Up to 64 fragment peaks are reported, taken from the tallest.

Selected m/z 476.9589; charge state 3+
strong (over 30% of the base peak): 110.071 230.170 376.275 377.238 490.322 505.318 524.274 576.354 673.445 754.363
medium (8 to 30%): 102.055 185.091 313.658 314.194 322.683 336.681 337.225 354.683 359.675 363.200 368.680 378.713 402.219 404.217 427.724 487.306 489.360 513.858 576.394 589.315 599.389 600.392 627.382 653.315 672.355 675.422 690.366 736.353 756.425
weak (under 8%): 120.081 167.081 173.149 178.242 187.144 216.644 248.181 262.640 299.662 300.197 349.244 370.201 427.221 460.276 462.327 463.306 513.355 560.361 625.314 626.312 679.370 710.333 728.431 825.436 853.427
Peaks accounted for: 376.28 y1 | 489.36 y2 | 576.39 y3 | 673.45 y4 | 337.23 y4²⁺ | 377.24 b1 | 490.32 b2 | 627.38 b3 | 314.19 b3²⁺ | 756.43 b4 | 378.71 b4²⁺ | 349.24 a1 | 462.33 a2 | 599.39 a3 | 728.43 a4 | 427.22 int EPSL | 102.06 Imm-E | 110.07 Imm-H | 120.08 Imm-F | 230.17 whole tag
Assignment: (+229.16)-FIHEPSLK(+229.16)
Confidence: 99%
Other candidates: nothing close
Molecular formula: C62[13C]8H111N13[15N]2O16
Calculated monoisotopic mass: 1427.8542 Da
Protein's organism: Felis catus
Measured neutral mass: 1427.855 Da
Order not fixed by the main ion series: none

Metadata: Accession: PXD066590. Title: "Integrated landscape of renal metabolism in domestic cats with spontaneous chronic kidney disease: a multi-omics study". Taxonomy: Felis catus. Sample conditions: material: kidney medulla. Proteolysis was carried out with trypsin. Measured on Orbitrap Fusion Lumos.